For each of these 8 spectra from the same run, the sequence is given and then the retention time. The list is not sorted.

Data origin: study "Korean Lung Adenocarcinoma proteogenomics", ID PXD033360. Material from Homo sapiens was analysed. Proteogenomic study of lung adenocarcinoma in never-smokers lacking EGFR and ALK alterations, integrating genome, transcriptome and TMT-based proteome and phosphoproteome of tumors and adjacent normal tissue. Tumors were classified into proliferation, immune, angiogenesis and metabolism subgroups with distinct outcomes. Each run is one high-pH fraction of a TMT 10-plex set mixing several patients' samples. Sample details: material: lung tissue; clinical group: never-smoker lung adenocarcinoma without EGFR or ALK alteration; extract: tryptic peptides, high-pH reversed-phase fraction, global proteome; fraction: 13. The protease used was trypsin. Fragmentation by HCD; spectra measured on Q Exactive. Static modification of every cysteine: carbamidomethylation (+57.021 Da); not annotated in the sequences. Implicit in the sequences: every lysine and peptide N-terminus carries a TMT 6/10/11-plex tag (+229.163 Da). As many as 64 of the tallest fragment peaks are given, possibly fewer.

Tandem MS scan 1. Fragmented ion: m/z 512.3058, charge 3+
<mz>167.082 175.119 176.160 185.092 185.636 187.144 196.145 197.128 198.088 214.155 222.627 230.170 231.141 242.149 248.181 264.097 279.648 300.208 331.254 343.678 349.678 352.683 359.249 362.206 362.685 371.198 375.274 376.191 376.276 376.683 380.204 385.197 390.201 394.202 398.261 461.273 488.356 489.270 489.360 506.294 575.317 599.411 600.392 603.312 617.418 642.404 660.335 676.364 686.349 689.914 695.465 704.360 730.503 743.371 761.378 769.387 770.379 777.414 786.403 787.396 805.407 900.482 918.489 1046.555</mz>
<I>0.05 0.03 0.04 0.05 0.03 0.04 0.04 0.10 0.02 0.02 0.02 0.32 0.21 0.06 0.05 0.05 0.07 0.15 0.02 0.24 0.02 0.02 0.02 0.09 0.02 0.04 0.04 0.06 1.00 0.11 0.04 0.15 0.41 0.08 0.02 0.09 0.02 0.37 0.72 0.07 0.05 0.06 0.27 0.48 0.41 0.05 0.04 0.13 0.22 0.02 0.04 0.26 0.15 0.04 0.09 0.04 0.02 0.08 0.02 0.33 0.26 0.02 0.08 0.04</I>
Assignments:
- internal-LQ-CO, 214.155
- cleaved tag, 230.170
- internal-LQ, 242.149
- y(1)-NH3, 359.249
- a(1), 362.206
- y(1), 376.276
- b(1), 390.201
- a(2), 461.273
- b(2), 489.270
- y(2), 489.360
- a(3), 575.317
- y(3)-H2O, 599.411
- y(3)-NH3, 600.392
- b(3), 603.312
- y(3), 617.418
- a(4), 676.364
- b(4)-H2O, 686.349
- b(4), 704.360
- y(4), 730.503
- a(5), 777.414
- b(5)-H2O, 787.396
- b(5), 805.407
- b(6)-H2O, 900.482
- b(6), 918.489
- b(7), 1046.555
Putative peptide: CVNTTLQIK
Chance of being right: 0.99
Alternatives: nothing close
Elution time: 132.2 minutes

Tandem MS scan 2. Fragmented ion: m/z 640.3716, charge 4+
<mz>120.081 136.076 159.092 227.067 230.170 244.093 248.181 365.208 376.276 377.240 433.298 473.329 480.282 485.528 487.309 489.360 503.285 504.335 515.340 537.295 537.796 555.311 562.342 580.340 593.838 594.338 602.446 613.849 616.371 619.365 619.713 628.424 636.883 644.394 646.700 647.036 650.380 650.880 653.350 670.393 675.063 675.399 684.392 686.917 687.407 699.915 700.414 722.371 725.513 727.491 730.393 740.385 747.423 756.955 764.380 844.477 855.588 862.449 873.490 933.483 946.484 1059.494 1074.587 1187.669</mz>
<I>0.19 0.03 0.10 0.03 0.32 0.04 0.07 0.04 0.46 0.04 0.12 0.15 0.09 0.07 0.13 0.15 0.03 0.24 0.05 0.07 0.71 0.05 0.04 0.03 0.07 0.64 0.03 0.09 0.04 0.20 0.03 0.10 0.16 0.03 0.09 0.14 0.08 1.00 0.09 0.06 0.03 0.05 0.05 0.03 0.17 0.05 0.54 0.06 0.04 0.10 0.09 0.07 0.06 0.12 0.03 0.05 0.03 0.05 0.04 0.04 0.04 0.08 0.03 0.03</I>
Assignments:
- cleaved tag, 230.170
- internal-QD, 244.093
- y(4)-H2O++, 365.208
- y(1), 376.276
- b(4)++, 480.282
- y(2)-NH3, 487.309
- y(2), 504.335
- b(5)++, 537.796
- b(6)++, 594.338
- y(3), 619.365
- b(7)++, 650.880
- b(8)++, 700.414
- y(4)-NH3, 730.393
- y(4), 747.423
- b(9)++, 756.955
- y(5), 862.449
- y(6), 933.483
- b(5), 1074.587
- b(6), 1187.669
Putative peptide: KEQDDLLVLLADQDQK
Chance of being right: 0.99
Alternatives: nothing close
Elution time: 162.5 minutes

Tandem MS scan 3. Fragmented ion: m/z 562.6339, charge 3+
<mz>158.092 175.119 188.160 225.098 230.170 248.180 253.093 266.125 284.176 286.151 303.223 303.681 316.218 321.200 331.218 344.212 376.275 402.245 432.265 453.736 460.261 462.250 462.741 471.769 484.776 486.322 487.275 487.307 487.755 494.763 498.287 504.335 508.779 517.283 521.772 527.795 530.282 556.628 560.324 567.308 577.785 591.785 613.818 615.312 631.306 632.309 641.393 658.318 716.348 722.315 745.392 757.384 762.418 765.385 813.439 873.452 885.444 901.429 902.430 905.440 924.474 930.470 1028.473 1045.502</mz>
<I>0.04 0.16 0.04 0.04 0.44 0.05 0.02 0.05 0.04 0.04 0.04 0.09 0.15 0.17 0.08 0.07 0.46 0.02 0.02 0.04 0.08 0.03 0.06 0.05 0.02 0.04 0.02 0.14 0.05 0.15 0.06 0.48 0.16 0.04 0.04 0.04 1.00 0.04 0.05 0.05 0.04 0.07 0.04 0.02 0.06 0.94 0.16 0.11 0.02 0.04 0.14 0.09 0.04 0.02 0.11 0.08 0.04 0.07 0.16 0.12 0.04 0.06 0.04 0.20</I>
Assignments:
- internal-DH-CO, 225.098
- cleaved tag, 230.170
- internal-DH, 253.093
- internal-HQ, 266.125
- a(1), 303.223
- y(3)++, 321.200
- b(1), 331.218
- y(1), 376.275
- a(2), 432.265
- b(2), 460.261
- y(6)-H2O++, 462.250
- y(6)-NH3++, 462.741
- y(2)-H2O, 486.322
- y(2)-NH3, 487.307
- y(2), 504.335
- b(3), 517.283
- y(7)++, 527.795
- parent-H2O+++, 556.628
- b(9)++, 591.785
- y(9)++, 613.818
- b(4), 632.309
- y(3), 641.393
- b(5), 745.392
- y(5), 813.439
- b(6), 873.452
- y(6)-NH3, 924.474
- b(7), 930.470
- b(8)-NH3, 1028.473
- b(8), 1045.502
Putative peptide: TEGDLQGDHQK
Chance of being right: 0.99
Alternatives: nothing close
Elution time: 86.1 minutes

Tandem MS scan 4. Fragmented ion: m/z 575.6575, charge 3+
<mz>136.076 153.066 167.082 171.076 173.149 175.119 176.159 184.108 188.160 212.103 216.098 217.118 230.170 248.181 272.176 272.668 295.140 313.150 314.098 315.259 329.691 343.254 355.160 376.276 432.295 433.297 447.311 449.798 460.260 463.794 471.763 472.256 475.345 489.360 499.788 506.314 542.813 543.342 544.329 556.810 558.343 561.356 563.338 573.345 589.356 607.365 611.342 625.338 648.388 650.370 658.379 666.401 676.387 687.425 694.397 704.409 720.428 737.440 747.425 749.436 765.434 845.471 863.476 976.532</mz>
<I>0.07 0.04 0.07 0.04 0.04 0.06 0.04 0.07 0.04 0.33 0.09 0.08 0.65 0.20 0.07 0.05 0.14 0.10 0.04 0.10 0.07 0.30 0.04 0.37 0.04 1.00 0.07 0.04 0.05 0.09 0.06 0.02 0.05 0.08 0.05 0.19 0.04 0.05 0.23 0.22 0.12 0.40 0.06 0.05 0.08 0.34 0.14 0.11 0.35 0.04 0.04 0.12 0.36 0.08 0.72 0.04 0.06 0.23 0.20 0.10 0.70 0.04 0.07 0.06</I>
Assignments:
- Imm-Y, 136.076
- internal-PN-CO, 184.108
- internal-PN, 212.103
- internal-NT, 216.098
- cleaved tag, 230.170
- y(3)-NH3++, 272.668
- internal-PNT-H2O, 295.140
- internal-PNT, 313.150
- a(1), 315.259
- b(1), 343.254
- y(1), 376.276
- y(2), 433.297
- y(7)-H2O++, 471.763
- y(7)-NH3++, 472.256
- b(2), 506.314
- y(3)-H2O, 543.342
- y(3)-NH3, 544.329
- y(3), 561.356
- b(3)-H2O, 589.356
- b(3), 607.365
- y(4), 648.388
- a(4), 666.401
- b(4)-H2O, 676.387
- b(4), 694.397
- a(5), 737.440
- b(5)-H2O, 747.425
- y(5), 749.436
- b(5), 765.434
- y(6)-H2O, 845.471
- y(6), 863.476
- b(7), 976.532
Putative peptide: LYTSAPNTSQGK
Chance of being right: 0.99
Alternatives: nothing close
Elution time: 114.8 minutes

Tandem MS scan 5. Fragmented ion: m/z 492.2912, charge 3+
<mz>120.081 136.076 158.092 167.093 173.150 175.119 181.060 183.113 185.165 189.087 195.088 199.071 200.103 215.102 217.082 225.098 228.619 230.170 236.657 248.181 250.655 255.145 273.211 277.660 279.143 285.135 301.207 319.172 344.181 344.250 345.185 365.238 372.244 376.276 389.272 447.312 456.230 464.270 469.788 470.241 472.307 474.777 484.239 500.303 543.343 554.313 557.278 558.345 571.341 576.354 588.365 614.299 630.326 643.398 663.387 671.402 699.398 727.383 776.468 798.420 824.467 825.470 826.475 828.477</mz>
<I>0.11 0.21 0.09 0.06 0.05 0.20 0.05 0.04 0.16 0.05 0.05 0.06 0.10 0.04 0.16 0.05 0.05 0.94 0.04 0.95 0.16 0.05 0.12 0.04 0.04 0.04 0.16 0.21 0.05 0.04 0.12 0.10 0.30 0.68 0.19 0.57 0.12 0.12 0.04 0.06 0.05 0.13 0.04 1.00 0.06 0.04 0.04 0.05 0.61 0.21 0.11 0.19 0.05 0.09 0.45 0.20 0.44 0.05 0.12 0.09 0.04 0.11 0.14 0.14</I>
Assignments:
- internal-SE-CO, 189.087
- internal-SE-H2O, 199.071
- internal-AQ, 200.103
- internal-SE, 217.082
- cleaved tag, 230.170
- a(1), 273.211
- b(1), 301.207
- a(2), 344.250
- b(2), 372.244
- y(1), 376.276
- y(2), 447.312
- a(3), 472.307
- b(3), 500.303
- a(4), 543.343
- b(4)-NH3, 554.313
- y(3)-H2O, 558.345
- b(4), 571.341
- y(3), 576.354
- y(4), 663.387
- a(5), 671.402
- b(5), 699.398
- y(5), 776.468
Putative peptide: AAQAQLSEAK
Chance of being right: 0.99
Alternatives: nothing close
Elution time: 103.8 minutes

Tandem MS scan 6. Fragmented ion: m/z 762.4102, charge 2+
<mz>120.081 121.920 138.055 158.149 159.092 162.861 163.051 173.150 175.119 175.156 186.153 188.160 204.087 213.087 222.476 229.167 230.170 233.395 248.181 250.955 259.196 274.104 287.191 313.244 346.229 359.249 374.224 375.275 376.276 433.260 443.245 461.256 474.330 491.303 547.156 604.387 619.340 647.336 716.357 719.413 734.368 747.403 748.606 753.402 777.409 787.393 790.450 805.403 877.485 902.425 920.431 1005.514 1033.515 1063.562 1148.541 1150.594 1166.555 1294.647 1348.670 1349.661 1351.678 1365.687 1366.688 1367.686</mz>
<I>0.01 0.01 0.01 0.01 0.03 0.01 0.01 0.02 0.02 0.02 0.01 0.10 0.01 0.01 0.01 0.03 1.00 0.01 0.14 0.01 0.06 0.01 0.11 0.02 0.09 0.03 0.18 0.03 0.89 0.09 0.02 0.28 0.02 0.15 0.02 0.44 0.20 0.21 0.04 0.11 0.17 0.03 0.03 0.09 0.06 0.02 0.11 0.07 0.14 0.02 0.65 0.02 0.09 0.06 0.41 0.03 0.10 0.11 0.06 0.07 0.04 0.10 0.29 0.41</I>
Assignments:
- Imm-W, 159.092
- cleaved tag, 230.170
- a(1), 259.196
- internal-SAD, 274.104
- b(1), 287.191
- a(2), 346.229
- y(1)-NH3, 359.249
- b(2), 374.224
- y(1), 376.276
- a(3), 433.260
- b(3)-H2O, 443.245
- b(3), 461.256
- y(2), 491.303
- y(3), 604.387
- a(4), 619.340
- b(4), 647.336
- b(5)-H2O, 716.357
- y(4), 719.413
- b(5), 734.368
- parent-H2O++, 753.402
- a(6), 777.409
- b(6)-H2O, 787.393
- y(5), 790.450
- b(6), 805.403
- y(6), 877.485
- b(7)-H2O, 902.425
- b(7), 920.431
- a(8), 1005.514
- b(8), 1033.515
- y(7), 1063.562
- b(9), 1148.541
- y(8), 1150.594
Putative peptide: GSSWSADLDK
Chance of being right: 0.99
Alternatives: nothing close
Elution time: 134.8 minutes

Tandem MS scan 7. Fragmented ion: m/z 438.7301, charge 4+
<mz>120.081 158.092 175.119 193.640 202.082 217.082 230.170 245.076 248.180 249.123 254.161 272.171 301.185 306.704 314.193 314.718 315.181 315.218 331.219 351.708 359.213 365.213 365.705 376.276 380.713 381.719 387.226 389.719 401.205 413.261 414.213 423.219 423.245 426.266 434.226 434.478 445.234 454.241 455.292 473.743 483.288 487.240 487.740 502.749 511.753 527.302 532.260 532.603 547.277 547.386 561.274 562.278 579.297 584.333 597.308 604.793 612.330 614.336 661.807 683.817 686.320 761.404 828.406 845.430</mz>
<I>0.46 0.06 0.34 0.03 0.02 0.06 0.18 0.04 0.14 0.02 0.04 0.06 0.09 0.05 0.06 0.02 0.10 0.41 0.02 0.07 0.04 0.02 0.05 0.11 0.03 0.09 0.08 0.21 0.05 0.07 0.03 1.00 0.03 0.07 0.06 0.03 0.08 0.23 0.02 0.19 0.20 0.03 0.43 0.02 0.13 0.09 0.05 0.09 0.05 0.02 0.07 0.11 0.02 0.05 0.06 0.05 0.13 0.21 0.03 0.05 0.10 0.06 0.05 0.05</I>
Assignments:
- Imm-F, 120.081
- y(1)-NH3, 158.092
- y(1), 175.119
- b(1)++, 193.640
- internal-SN, 202.082
- internal-TD, 217.082
- cleaved tag, 230.170
- internal-DE, 245.076
- y(2)-NH3, 314.193
- b(4)++, 315.181
- y(2), 331.219
- b(5)++, 365.705
- y(6)-H2O++, 380.713
- y(6)++, 389.719
- y(3)-NH3, 413.261
- b(6)-H2O++, 414.213
- b(6)++, 423.219
- b(2)-NH3, 426.266
- parent-H2O++++, 434.226
- parent-H2O++++ isotope, 434.478
- y(7)-H2O++, 445.234
- y(7)++, 454.241
- b(3)-NH3, 483.288
- b(7)++, 487.740
- y(8)-H2O++, 502.749
- y(8)++, 511.753
- y(4)-NH3, 527.302
- b(8)++, 561.274
- y(9)++, 562.278
- b(9)++, 604.793
- b(4)-NH3, 612.330
- y(5)-NH3, 614.336
- b(10)++, 661.807
- y(12)++, 683.817
- y(6)-NH3, 761.404
- b(6)-NH3, 828.406
- b(6), 845.430
Putative peptide: RGGETDEFSNVRR
Chance of being right: 0.99
Alternatives: nothing close
Elution time: 80.6 minutes

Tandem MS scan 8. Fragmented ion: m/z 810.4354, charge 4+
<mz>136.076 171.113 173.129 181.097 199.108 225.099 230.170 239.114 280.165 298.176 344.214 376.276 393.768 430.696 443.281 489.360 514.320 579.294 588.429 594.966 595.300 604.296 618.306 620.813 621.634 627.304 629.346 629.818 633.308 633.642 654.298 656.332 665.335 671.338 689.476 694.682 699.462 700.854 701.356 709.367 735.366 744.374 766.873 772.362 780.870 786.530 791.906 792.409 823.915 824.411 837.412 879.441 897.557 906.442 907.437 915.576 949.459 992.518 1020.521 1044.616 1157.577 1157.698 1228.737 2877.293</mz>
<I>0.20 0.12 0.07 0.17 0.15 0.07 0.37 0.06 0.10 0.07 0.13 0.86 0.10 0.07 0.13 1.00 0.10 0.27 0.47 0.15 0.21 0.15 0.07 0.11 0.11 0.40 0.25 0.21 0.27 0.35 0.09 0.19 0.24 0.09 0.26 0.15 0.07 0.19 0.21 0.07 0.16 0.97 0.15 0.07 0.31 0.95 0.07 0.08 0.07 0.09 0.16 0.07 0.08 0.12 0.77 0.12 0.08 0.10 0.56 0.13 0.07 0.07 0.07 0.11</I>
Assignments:
- Imm-Y, 136.076
- internal-VA, 171.113
- internal-PT-H2O, 181.097
- internal-PT, 199.108
- internal-HS, 225.099
- cleaved tag, 230.170
- internal-HT, 239.114
- internal-PTV-H2O, 280.165
- internal-PTV, 298.176
- b(1), 344.214
- y(1), 376.276
- y(5)++, 393.768
- b(2), 443.281
- y(2), 489.360
- b(3), 514.320
- b(8)++, 579.294
- y(3), 588.429
- b(14)+++, 604.296
- b(9)-H2O++, 620.813
- b(4), 629.346
- b(9)++, 629.818
- b(15)+++, 633.308
- b(15)+++ isotope, 633.642
- b(10)-H2O++, 656.332
- b(10)++, 665.335
- y(4), 689.476
- b(17)+++, 694.682
- b(11)++, 700.854
- b(11)++ isotope, 701.356
- b(5), 744.374
- b(12)-NH3++, 772.362
- b(12)++, 780.870
- y(5), 786.530
- b(13)++, 837.412
- a(6), 879.441
- y(6)-H2O, 897.557
- b(6), 907.437
- y(6), 915.576
- b(15)++, 949.459
- b(7), 1020.521
- y(7), 1044.616
- b(8), 1157.577
- y(8), 1157.698
- y(9), 1228.737
Putative peptide: NVADDYIHTAACLHSLALEEPTVIK
Chance of being right: 0.99
Alternatives: nothing close
Elution time: 162.2 minutes